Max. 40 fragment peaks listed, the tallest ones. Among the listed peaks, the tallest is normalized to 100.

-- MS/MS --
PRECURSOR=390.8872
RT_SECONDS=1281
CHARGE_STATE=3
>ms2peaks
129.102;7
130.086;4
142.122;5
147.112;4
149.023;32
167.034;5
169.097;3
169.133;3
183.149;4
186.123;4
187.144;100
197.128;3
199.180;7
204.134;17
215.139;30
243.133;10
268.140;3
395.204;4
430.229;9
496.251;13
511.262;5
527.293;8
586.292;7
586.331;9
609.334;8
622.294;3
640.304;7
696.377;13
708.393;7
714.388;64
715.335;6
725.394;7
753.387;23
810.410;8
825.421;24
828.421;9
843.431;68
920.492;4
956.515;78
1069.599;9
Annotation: 187.144: a2, 956.515: y8, 843.431: y7, 714.388: y6, 215.139: b2, 825.421: y7-H2O, 204.134: y2, 696.377: y6-H2O, 243.133: int(LE), 586.331: y5, 430.229: y4, 1069.599: y9, 527.293: int(LEQR), 129.102: y1-H2O, 511.262: int(EQRP), 147.112: y1, 130.086: y1-NH3, 186.123: y2-H2O, 197.128: b2-H2O
What it could be:
1. TLLEQRPEGK 99%
PTMs: none
Formula: C50H87N15O17
Monoisotopic mass: 1169.6404 Da
Precursor mass error: -0.6 ppm
Backbone bonds with an ion: 8 of 9
Organism: Staphylococcus aureus
Observed mass: 1169.640 Da
Order not fixed by the main ion series: P7-E8

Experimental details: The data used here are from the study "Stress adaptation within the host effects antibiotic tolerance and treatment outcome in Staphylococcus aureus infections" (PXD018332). Sample: Staphylococcus aureus. The sample: extract: insoluble protein fraction, trypsin digest. The protease used was trypsin. The data come from Q Exactive.